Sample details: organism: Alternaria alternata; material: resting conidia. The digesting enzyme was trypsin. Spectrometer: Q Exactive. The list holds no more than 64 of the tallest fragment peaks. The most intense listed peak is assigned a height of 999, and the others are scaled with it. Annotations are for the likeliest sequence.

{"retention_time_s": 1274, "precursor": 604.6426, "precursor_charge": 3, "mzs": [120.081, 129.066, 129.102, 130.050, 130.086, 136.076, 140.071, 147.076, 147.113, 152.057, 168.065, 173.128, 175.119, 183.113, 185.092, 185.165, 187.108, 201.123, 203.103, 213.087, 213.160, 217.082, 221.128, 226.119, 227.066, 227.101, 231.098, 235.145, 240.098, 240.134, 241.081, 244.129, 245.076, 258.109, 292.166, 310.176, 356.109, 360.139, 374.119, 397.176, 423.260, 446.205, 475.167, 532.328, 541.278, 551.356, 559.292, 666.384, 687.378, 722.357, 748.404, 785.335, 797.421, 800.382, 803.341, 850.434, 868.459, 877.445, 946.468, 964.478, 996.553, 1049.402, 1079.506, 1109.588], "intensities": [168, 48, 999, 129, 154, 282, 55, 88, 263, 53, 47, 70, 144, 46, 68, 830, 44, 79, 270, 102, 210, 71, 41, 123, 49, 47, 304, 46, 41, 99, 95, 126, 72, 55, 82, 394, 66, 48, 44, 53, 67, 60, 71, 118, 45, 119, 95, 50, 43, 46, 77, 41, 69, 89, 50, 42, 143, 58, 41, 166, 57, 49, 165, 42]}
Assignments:
- 147.113: y(1)+ +K
- 310.176: y(2)+ +Y
- 423.260: y(3)+ +I
- 551.356: y(4)+ +K
- 666.384: y(5)+ +D
- 797.421: y(6)+ +M
- 868.459: y(7)+ +A
- 996.553: y(8)+ +K
- 800.382: y(13)++
- 213.160: b(2)+ +IV
- 129.102: y(1)-H2O+
- 130.086: y(1)-NH3+
- 292.166: y(2)-H2O+
- 147.076: y(2)-NH3++
- 185.165: a(2)+
- 356.109: internal EED-H2O
- 360.139: internal TEE
- 374.119: internal EED
- 446.205: internal KAMD
- 475.167: internal TEED
- 136.076: imm(Y)
Peptide: IVTEEDEKAMDKIYK
Assignment confidence: secure, 99%
Mods: none | Chemical formula: C79H130N18O28S | Calculated mass: 1810.9023 Da | Mass error: +2.0 ppm | Cleavages seen: 9 of 14 | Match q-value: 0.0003 | Order not shown by the fragments: I1-V2, T3-E7